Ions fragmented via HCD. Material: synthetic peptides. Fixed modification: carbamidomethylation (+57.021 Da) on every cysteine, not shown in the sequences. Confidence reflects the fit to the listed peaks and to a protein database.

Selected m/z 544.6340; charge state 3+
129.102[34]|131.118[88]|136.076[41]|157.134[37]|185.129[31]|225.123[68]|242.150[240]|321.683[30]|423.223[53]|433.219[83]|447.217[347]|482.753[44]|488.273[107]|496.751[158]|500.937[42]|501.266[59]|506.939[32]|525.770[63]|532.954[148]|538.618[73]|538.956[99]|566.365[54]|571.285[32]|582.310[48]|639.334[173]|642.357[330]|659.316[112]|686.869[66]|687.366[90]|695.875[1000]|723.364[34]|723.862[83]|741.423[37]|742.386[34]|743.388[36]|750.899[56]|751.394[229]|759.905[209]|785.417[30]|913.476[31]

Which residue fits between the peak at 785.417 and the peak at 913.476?
Difference 128.059, in line with glutamine (Q) (residue mass 128.059).

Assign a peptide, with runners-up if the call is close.
LQLNLHQTLHTGEK
Estimated confidence: high, 99%

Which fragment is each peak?
- y1-H2O, 129.102
- b2-NH3, 225.123
- b2, 242.150
- y13 3+, 506.939
- y9 2+, 525.770
- prec-NH3 3+, 538.956
- y5, 571.285
- y10 2+, 582.310
- y11 2+, 639.334
- y12-H2O 2+, 686.869
- y12-NH3 2+, 687.366
- y12 2+, 695.875
- b13 2+, 743.388
- y13-H2O 2+, 750.899
- y13-NH3 2+, 751.394
- y13 2+, 759.905
- y7, 785.417
- y8, 913.476